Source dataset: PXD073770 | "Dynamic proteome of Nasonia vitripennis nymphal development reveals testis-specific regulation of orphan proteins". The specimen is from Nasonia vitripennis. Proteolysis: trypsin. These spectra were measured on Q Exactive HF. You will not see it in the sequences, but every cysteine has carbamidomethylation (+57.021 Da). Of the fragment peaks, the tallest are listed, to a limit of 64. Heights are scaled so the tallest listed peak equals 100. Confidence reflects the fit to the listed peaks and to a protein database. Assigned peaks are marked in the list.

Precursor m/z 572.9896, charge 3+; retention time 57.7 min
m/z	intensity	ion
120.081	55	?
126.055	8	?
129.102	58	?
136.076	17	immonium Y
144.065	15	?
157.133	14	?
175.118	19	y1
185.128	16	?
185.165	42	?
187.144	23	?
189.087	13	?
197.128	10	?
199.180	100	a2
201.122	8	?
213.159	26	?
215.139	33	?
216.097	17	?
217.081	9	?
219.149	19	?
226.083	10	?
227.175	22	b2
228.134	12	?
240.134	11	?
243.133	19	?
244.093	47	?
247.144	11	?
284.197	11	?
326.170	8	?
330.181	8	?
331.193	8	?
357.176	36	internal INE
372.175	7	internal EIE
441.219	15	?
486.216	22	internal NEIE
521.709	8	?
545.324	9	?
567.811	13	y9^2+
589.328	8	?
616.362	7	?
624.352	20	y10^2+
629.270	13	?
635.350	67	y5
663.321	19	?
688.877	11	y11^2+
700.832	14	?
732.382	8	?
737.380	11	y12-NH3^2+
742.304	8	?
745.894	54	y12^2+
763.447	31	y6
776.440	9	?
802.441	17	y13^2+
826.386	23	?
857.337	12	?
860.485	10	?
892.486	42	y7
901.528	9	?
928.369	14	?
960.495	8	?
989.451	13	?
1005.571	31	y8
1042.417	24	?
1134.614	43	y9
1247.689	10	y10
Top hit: IINEIEIEKPSLYR 99%
Modifications: none
Molecular formula: C78H129N19O24
Calculated mass: 1715.9458 Da
Share of listed intensity explained: 44%
Backbone bonds with an ion: 10 of 13
Probable co-eluting peptide: VLFVTINADDADHER, charge 3, m/z 572.28; its peaks: b2 213.16, y3 441.22, y7 857.34, y8 928.37, y9 1042.42